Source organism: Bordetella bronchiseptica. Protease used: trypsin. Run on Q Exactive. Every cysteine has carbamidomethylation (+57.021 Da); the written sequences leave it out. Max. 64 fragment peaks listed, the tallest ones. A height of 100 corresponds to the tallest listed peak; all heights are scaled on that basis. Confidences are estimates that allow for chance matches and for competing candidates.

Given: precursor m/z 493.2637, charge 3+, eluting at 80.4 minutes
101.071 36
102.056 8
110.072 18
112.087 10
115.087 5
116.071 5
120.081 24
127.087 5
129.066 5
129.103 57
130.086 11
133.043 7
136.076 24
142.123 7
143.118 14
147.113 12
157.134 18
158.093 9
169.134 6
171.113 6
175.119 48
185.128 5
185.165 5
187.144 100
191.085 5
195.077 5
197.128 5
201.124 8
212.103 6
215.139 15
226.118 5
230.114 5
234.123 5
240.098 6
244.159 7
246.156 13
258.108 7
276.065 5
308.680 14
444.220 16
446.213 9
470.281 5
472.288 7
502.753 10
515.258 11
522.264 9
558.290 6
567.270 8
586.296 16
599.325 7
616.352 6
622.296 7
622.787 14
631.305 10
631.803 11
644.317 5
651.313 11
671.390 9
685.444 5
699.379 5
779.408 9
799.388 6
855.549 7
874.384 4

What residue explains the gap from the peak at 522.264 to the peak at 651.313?
Measured gap 129.049 versus residue mass 129.043: a match to glutamate (E).

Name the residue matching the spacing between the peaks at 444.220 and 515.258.
The peaks are 71.038 apart, matching alanine (A) with residue mass 71.037.

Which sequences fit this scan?
RATDAALKEFEAR
Match confidence: near certain

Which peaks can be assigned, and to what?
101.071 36 ?
102.056 8 imm E
110.072 18 ?
112.087 10 imm R-NH3
115.087 5 ?
116.071 5 ?
120.081 24 imm F
127.087 5 ?
129.066 5 ?
129.103 57 ?
130.086 11 ?
133.043 7 ?
136.076 24 ?
142.123 7 ?
143.118 14 ?
147.113 12 ?
157.134 18 ?
158.093 9 y1-NH3
169.134 6 ?
171.113 6 ?
175.119 48 y1
185.128 5 ?
185.165 5 ?
187.144 100 ?
191.085 5 ?
195.077 5 ?
197.128 5 ?
201.124 8 ?
212.103 6 ?
215.139 15 ?
226.118 5 ?
230.114 5 ?
234.123 5 ?
240.098 6 ?
244.159 7 ?
246.156 13 y2
258.108 7 internal DAA
276.065 5 ?
308.680 14 ?
444.220 16 b4
446.213 9 ?
470.281 5 ?
472.288 7 ?
502.753 10 ?
515.258 11 b5
522.264 9 y4
558.290 6 ?
567.270 8 ?
586.296 16 b6
599.325 7 ?
616.352 6 ?
622.296 7 ?
622.787 14 ?
631.305 10 ?
631.803 11 ?
644.317 5 ?
651.313 11 y5
671.390 9 ?
685.444 5 ?
699.379 5 b7
779.408 9 y6
799.388 6 ?
855.549 7 ?
874.384 4 ?

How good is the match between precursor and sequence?
Error +0.5 ppm vs. calculated m/z 493.2634.

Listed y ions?
y1, y2, y4, y5 and y6.

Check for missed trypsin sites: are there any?
2, on the C-terminal side of R1 and K8.